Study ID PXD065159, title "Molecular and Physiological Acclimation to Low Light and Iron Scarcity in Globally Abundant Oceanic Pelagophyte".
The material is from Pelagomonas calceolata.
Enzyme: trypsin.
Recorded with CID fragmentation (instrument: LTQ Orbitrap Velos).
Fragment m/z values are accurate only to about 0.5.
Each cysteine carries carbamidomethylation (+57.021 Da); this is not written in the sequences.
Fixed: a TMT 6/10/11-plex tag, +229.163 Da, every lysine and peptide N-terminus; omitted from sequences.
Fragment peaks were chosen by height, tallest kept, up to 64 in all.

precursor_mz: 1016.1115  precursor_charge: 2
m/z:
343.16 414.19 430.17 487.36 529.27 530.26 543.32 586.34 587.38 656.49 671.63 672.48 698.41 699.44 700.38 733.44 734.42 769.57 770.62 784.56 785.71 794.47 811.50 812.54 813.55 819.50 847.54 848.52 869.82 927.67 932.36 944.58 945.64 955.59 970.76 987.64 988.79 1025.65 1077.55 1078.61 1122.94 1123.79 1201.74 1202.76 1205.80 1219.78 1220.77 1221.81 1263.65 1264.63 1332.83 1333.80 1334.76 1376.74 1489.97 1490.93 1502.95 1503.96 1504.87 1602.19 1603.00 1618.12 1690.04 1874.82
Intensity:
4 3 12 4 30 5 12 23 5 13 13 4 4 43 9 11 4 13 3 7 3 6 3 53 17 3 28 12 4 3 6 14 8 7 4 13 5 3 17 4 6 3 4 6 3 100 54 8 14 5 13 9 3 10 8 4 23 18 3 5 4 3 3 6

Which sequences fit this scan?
{"LADGLLPPGVLNVIPASR": "near certain"}

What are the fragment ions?
m/z 343.16: b1
m/z 414.19: b2
m/z 430.17: y4
m/z 529.27: b3
m/z 530.26: b3 iso1
m/z 543.32: y5
m/z 586.34: b4
m/z 587.38: b4 iso1
m/z 699.44: b5
m/z 700.38: b5 iso1
m/z 784.56: a6
m/z 794.47: b6-18
m/z 812.54: b6
m/z 813.55: b6 iso1
m/z 1025.65: y10
m/z 1201.74: y12-18
m/z 1202.76: y12-17
m/z 1219.78: y12
m/z 1220.77: y12 iso1
m/z 1332.83: y13
m/z 1333.80: y13 iso1
m/z 1502.95: y15
m/z 1503.96: y15 iso1
m/z 1602.19: b14
m/z 1603.00: b14 iso1

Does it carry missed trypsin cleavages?
None.

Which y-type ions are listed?
y4, y5, y10, y12, y13 and y15.